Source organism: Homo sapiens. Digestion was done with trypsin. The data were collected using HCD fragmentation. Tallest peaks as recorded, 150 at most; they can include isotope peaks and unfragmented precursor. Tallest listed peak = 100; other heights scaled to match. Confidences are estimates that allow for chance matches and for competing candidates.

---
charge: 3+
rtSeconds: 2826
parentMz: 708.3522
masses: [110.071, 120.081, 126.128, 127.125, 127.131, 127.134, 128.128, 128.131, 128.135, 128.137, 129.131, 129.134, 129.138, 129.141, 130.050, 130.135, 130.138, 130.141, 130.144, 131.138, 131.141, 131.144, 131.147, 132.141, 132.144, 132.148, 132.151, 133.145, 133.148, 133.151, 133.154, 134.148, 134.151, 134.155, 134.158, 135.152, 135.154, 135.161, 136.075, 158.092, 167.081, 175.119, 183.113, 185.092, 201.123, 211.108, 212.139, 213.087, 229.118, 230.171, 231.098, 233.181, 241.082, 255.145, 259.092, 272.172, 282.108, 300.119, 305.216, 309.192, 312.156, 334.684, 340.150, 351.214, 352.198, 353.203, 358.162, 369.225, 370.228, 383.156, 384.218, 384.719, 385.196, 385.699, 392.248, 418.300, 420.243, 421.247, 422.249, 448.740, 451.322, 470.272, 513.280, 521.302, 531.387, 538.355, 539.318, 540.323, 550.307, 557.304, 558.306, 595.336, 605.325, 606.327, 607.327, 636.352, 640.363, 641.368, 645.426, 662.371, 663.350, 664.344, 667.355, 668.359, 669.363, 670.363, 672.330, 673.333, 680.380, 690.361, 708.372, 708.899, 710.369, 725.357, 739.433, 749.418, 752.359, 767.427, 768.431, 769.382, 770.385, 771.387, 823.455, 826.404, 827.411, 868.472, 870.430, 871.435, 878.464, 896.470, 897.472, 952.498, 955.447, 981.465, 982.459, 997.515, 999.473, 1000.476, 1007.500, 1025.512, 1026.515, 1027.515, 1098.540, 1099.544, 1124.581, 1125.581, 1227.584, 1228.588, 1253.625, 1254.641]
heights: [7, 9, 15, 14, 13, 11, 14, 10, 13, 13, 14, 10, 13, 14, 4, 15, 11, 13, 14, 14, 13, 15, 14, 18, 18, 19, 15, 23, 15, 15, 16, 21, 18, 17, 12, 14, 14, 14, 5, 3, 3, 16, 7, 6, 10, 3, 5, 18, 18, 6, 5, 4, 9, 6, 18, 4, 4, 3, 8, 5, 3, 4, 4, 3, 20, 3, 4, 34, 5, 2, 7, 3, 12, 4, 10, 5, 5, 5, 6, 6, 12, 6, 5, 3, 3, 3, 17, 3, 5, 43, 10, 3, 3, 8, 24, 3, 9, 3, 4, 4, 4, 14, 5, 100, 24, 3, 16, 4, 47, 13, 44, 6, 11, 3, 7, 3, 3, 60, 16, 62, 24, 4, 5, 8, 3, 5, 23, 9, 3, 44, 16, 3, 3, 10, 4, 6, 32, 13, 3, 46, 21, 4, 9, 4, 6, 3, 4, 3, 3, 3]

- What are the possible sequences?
  (+304.21)-SFEVEEVETPN(+0.98)STPPR
ID confidence: 0.99

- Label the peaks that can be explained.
  668.359 is b3; 769.382 is y7; 767.427 is b4; 1025.512 is b6; 896.470 is b5; 557.304 is y5; 369.225 is y3; 999.473 is y9; 770.385 is y7 isotope; 669.363 is b3 isotope; 870.430 is y8; 133.145 is reporter; 134.148 is reporter; 1026.515 is b6 isotope; 352.198 is y3-NH3; 132.148 is reporter; 229.118 is int(EV); 132.141 is reporter; 134.151 is reporter; 213.087 is int(PN(+0.98)); 132.144 is reporter; 259.092 is int(EE); 539.318 is b2; 134.155 is reporter; 768.431 is b4 isotope; 672.330 is y6; 133.154 is reporter; 175.119 is y1; 897.472 is b5 isotope; 126.128 is reporter; 131.144 is reporter; 133.151 is reporter; 133.148 is reporter; 132.151 is reporter; 130.135 is reporter; 127.125 is reporter; 129.141 is reporter; 135.161 is reporter; 135.154 is reporter; 131.147 is reporter; 131.138 is reporter; 130.144 is reporter; 128.128 is reporter; 129.131 is reporter; 135.152 is reporter; 130.141 is reporter; 128.135 is reporter; 128.137 is reporter; 131.141 is reporter; 129.138 is reporter; 127.131 is reporter; 1000.476 is y9 isotope; 385.196 is y7 2+; 134.158 is reporter; 127.134 is reporter; 130.138 is reporter; 201.123 is int(EV-CO); 128.131 is reporter; 558.306 is y5 isotope; 129.134 is reporter; 392.248 is b1; 981.465 is y9-H2O; 241.082 is int(EE-H2O); 1098.540 is y10; 871.435 is y8 isotope; 120.081 is Imm-F; 640.363 is a3; 305.216 is cleaved tag; 739.433 is a4; 470.272 is y4; 185.092 is int(PN(+0.98)-CO); 255.145 is y2-NH3; 1124.581 is b7; 997.515 is a6; 370.228 is y3 isotope; 231.098 is int(ET); 868.472 is a5; 1227.584 is y11; 673.333 is y6 isotope; 385.699 is y7 2+ isotope; 1027.515 is b6 2nd isotope; 982.459 is y9-H2O isotope; 358.162 is int(EVE); 340.150 is int(EVE-H2O); 771.387 is y7 2nd isotope; 272.172 is y2; 1099.544 is y10 isotope; 282.108 is int(PN(+0.98)S-H2O); 540.323 is b2 isotope; 211.108 is int(EV-H2O); 351.214 is y3-H2O; 353.203 is y3-NH3 isotope; 300.119 is int(PN(+0.98)S); 1228.588 is y11 isotope; 1125.581 is b7 isotope; 1007.500 is b6-H2O; 1253.625 is b8; 641.368 is a3 isotope; 878.464 is b5-H2O; 521.302 is b2-H2O; 752.359 is y7-NH3; 749.418 is b4-H2O; 158.092 is y1-NH3; 670.363 is b3 2nd isotope

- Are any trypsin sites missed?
  No, none.

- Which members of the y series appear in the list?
  y1, y2, y3, y4, y5, y6, y7, y8, y9, y10 and y11.